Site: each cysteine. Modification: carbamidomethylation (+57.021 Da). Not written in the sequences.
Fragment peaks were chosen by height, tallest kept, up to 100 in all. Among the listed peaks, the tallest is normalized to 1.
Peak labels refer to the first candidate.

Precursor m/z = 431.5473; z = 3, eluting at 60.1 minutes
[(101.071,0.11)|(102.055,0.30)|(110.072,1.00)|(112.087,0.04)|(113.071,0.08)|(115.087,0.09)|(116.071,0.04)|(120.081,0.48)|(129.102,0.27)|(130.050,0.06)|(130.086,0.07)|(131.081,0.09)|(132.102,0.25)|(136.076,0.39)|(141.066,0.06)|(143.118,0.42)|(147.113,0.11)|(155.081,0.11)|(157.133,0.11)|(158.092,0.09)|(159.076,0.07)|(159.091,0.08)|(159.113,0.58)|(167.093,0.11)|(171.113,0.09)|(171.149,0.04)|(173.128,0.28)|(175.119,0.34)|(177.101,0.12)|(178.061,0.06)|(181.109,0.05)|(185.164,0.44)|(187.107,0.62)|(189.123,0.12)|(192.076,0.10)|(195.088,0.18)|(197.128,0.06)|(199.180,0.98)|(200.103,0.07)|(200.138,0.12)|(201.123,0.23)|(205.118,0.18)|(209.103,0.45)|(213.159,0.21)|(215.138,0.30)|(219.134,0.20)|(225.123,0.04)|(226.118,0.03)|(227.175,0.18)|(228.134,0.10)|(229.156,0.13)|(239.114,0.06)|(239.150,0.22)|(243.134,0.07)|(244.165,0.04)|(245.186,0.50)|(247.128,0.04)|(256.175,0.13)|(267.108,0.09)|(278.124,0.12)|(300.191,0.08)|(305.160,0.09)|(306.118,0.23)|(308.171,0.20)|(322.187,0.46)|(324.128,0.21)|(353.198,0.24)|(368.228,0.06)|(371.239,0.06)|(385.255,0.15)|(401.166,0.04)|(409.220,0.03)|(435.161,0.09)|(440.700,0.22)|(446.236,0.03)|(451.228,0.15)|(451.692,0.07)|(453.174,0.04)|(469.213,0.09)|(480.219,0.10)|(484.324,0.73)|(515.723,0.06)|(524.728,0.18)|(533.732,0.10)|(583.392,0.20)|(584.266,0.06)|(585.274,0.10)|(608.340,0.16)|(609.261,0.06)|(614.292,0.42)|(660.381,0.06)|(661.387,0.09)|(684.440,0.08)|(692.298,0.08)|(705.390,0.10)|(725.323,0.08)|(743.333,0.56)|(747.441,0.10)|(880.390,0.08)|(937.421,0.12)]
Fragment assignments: 175.119: y1, 322.187: y2, 451.228: y3, 226.118: y3^2, 614.292: y4, 743.333: y5, 880.390: y6, 440.700: y6^2, 937.421: y7, 469.213: y7^2, 533.732: y8^2, 227.175: b2, 158.092: y1-NH3, 305.160: y2-NH3, 725.323: y5-H2O, 524.728: y8-H2O^2, 199.180: a2, 306.118: int EGH-H2O, 324.128: int EGH, 453.174: int EGHE, 102.055: imm(E), 110.072: imm(H), 112.087: imm(R-NH3), 120.081: imm(F), 136.076: imm(Y)
Candidate: LIEGHEYEFR (99%)
Mass error: +0.3 ppm
Share of listed intensity explained: 38%
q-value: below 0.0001
Source protein: Titin isoform X1 (ttn.2, A0AC58GHF7)
Protein's organism: Danio rerio
Observed mass: 1291.620 Da
Stretches of unproven order: none

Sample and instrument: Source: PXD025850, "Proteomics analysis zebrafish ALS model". The biological material was derived from Danio rerio. The sample was digested using trypsin. The measurements were made on Q Exactive.